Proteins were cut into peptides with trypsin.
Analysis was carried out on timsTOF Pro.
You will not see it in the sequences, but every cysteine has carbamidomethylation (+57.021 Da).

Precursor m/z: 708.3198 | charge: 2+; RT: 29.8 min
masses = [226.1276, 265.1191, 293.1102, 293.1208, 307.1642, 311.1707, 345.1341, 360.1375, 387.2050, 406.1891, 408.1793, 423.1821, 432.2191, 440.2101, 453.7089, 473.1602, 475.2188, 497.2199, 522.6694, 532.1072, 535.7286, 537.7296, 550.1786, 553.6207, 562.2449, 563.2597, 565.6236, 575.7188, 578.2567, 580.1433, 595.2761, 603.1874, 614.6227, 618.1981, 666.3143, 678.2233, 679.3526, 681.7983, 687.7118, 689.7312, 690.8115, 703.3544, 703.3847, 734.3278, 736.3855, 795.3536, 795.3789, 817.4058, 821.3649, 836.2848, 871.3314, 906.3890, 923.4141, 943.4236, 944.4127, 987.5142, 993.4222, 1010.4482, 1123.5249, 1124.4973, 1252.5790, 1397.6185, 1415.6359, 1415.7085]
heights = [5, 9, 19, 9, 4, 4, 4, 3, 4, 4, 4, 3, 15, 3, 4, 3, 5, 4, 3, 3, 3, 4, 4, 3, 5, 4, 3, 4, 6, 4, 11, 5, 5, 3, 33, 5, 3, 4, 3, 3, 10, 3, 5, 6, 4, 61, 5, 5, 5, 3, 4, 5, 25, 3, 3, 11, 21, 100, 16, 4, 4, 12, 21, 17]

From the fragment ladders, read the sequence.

Precursor neutral mass is 1414.625 Da (m/z 708.3198, charge state 2+).

y ladder from the C-terminus, baseline water + proton = 19.018:
y ion 432.2191: +413.2013 = a gap that this step does not resolve
y ion 595.2761: +163.0570 = Y
y ion 666.3143: +71.0382 = A
y ion 795.3536: +129.0393 = E
y ion 923.4141: +128.0605 = Q
y ion 1010.4482: +87.0341 = S
y ion 1123.5249: +113.0767 = L/I
y ion 1252.5790: +129.0541 = E
Remainder from the last y ion to MH+: 163.05 = Y

Beginning at a proton (1.007), read the b ions from the N-terminus:
b2 293.1102: +292.1029 = possibly E + Y
b3 406.1891: +113.0789 = L/I
b ion 821.3649: +415.1758 = a gap that this step does not resolve

Partial sequence: YELSQEAY<gap 413.2013>. I and L are not distinguished.

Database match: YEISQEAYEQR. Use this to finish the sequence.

- EQR: calculated 413.202, observed 413.2013
Whole peptide: calculated 1414.636 Da, measured 1414.625.

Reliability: near certain
Fragment ions: a2 at 265.1191, b2 at 293.1102, b3 at 406.1891, y3 at 432.2191, b4-H2O at 475.2188, y8-NH3²⁺ at 497.2199, y4-NH3 at 578.2567, y4 at 595.2761, y5 at 666.3143, y6 at 795.3536, b7 at 821.3649, y7-NH3 at 906.3890, y7 at 923.4141, y8-NH3 at 993.4222, y8 at 1010.4482, y9 at 1123.5249, y10 at 1252.5790, prec at 1415.6359